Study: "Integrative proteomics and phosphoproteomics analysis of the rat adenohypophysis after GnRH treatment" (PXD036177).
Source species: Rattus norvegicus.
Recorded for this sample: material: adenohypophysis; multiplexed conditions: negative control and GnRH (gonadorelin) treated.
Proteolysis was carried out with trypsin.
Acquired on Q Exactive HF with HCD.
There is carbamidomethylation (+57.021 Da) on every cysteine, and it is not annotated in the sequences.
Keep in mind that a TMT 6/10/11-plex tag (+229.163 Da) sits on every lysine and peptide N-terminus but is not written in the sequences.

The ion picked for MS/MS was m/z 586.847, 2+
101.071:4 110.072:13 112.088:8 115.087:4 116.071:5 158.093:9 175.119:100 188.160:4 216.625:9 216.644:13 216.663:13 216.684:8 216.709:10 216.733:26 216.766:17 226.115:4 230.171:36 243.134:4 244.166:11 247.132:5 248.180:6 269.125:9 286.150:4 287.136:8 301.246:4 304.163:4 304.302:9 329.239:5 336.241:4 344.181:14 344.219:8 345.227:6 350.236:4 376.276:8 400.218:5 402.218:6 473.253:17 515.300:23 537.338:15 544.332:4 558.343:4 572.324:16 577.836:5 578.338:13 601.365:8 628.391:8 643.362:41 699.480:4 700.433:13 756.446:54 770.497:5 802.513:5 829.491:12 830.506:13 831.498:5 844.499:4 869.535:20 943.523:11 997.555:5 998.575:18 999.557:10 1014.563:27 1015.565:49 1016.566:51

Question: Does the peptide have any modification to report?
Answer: The answer is no.

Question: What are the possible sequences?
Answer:
1. NEVALLER: 99%

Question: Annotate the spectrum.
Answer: 112.088 (imm R-NH3), 158.093 (y1-NH3), 175.119 (y1), 230.171 (whole tag), 243.134 (internal LE), 286.150 (y2-H2O), 287.136 (y2-NH3), 304.163 (y2), 344.219 (b1), 400.218 (y3-NH3), 473.253 (b2), 544.332 (a3), 572.324 (b3), 577.836 (prec-H2O++), 578.338 (prec-NH3++), 601.365 (y5), 643.362 (b4), 700.433 (y6), 756.446 (b5), 829.491 (y7), 869.535 (b6), 998.575 (b7)

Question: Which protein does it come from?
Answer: Cation-dependent mannose-6-phosphate receptor (M6pr, Q6AY20), residues 45 to 52.

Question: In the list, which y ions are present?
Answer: y1, y2, y5, y6 and y7.

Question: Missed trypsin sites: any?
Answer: No.

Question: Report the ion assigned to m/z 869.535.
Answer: m/z 869.535 = b6; the first 6 residues (NEVALL), charge 1+.